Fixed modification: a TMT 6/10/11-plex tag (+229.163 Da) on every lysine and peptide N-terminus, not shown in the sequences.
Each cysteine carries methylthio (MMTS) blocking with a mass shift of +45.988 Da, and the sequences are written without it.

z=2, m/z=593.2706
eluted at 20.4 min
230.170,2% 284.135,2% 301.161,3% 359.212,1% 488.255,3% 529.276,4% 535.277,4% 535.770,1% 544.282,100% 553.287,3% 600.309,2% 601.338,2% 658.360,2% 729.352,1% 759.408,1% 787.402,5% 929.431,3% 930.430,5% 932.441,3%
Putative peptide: EELGEGS(+79.97)R
Conf.: confident
PTMs: phosphorylation on S7
Calculated mass: 1184.5277 Da
Mass error: -0.9 ppm
Matched intensity: 83%
Source protein: Trimeric intracellular cation channel type A (Tmem38a, Q3TMP8)
Protein's organism: Mus musculus
Order taken from the database: G6-R8
Identified fragments: precursor-H3PO4++ at 544.282 | b5 at 787.402 | y3-H3PO4 at 301.161 | b2 at 488.255 | b4 at 658.360 | whole tag at 230.170 | b3 at 601.338 | y6-H3PO4 at 600.309 | a5 at 759.408 | b1 at 359.212 | y7-H3PO4 at 729.352

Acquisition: The sample derives from Mus musculus. Sample conditions: strain: C57BL/6J; material: quadriceps muscle; extract: TiO2 phosphopeptide enrichment (acetyl-lysine flow-through); sex: female; mixed groups: young, aged, aged + Corylin, pooled reference. Digestion of the proteins employed trypsin. The instrument in this experiment was Orbitrap Fusion Lumos.